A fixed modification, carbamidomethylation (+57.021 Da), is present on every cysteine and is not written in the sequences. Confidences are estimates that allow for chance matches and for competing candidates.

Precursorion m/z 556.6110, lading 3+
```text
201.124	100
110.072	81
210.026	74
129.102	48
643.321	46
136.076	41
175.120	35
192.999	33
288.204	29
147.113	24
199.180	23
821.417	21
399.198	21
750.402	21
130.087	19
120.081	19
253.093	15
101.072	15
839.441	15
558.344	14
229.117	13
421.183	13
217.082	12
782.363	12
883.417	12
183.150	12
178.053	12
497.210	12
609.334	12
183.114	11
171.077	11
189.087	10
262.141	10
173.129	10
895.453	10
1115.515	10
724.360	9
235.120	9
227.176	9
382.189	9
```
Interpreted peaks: 147.113 y1 +K | 262.141 y2 +D | 399.198 y3 +H | 643.321 y5 +PF | 839.441 y7 +PV | 229.117 b2 +DL | 129.102 y1-H2O | 130.087 y1-NH3 | 201.124 a2 | 253.093 internal HD | 382.189 internal PFH | 101.072 Q immonium | 110.072 H immonium | 120.081 F immonium | 136.076 Y immonium
Proposed peptides:
1. DLQTAHYPVPFHDK 0.90
Elemental formula: C77H110N20O22 | Theoretical neutral mass: 1666.8104 Da | Cleavages seen: 6 of 13 | Protein match: Androglobin (ADGB, Q8N7X0) | Protein positions: 819-832 | Precursor neutral mass: 1666.811 Da

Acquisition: Organism: Homo sapiens. Sample conditions: material: ejaculated spermatozoa. The protein sample was treated with trypsin for digestion. The fragments were produced by HCD.